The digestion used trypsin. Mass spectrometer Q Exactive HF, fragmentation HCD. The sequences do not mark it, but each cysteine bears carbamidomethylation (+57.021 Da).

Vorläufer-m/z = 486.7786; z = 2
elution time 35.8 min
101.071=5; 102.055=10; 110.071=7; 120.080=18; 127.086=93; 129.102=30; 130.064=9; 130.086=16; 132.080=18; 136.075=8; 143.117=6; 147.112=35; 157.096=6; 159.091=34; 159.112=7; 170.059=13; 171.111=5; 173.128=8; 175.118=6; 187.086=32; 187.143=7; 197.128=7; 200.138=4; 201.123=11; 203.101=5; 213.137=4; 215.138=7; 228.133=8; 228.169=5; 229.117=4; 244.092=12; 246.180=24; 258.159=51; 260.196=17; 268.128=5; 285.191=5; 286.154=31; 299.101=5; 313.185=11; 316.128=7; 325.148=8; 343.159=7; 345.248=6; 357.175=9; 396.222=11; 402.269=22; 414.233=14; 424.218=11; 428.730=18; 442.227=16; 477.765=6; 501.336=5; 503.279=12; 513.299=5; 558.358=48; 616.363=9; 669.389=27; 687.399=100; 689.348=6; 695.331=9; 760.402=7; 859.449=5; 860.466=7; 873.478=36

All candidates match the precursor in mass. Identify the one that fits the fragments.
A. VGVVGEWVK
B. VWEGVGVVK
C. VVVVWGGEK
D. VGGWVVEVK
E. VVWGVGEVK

VWEGVGVVK (B).

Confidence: confident
Fragment annotation:
y7 687.399
a2 258.159
y6 558.358
y8 873.478
y1 147.112
imm. W 159.091
b2 286.154
y1-H2O 129.102
y7-H2O 669.389
y2 246.180
y4 402.269
y8-NH3 2+ 428.730
y1-NH3 130.086
internal-GVGV 313.185
imm. E 102.055
internal-EGVG 343.159
internal-WE 316.128
internal-GV 157.096
y3 345.248
y5 501.336
y2-H2O 228.169